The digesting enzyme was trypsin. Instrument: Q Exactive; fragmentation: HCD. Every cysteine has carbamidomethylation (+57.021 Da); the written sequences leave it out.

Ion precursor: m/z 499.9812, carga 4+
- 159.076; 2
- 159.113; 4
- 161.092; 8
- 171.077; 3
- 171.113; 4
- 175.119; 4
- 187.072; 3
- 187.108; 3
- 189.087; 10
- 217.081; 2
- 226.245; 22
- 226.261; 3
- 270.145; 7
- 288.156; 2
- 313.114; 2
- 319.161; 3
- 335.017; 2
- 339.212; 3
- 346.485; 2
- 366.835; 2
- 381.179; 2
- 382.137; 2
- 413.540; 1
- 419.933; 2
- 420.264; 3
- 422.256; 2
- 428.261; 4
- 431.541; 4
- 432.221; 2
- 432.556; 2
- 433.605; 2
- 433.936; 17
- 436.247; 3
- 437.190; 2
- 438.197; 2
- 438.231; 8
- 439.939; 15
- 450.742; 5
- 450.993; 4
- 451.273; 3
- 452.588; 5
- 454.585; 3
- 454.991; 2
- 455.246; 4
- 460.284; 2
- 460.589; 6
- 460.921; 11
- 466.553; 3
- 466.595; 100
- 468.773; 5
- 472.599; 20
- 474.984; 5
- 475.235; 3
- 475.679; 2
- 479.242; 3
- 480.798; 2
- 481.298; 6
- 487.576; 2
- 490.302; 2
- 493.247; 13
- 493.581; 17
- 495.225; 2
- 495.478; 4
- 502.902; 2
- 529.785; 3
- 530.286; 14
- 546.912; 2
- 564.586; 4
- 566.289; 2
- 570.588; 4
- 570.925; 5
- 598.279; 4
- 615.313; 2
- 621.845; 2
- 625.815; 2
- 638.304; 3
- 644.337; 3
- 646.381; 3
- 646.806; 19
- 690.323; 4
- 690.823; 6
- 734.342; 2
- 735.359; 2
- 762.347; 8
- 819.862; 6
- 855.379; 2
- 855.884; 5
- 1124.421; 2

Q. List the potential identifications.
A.
  TSVADGSSPPHSHNIEM[Oxidation]SK 0.99

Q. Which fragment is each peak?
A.
* 381.179 = y3+
* 366.835 = y9+++
* 598.279 = y10++
* 646.806 = y11++
* 431.541 = y11+++
* 690.323 = y12++
* 762.347 = y14++
* 819.862 = y15++
* 546.912 = y15+++
* 855.379 = y16++
* 570.588 = y16+++
* 189.087 = b2+
* 288.156 = b3+
* 171.077 = b2-H2O+
* 270.145 = b3-H2O+
* 161.092 = a2+
* 495.478 = p-H2O++++
* 570.925 = y16+++ isotope
* 690.823 = y12++ isotope

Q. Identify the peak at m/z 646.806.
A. m/z 646.806 is assigned as y11++, that is, the last 11 residues (PPHSHNIEMSK), charge 2+.

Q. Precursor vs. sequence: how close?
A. Using the theoretical m/z of 499.9812, one obtains an error of 0.0 ppm.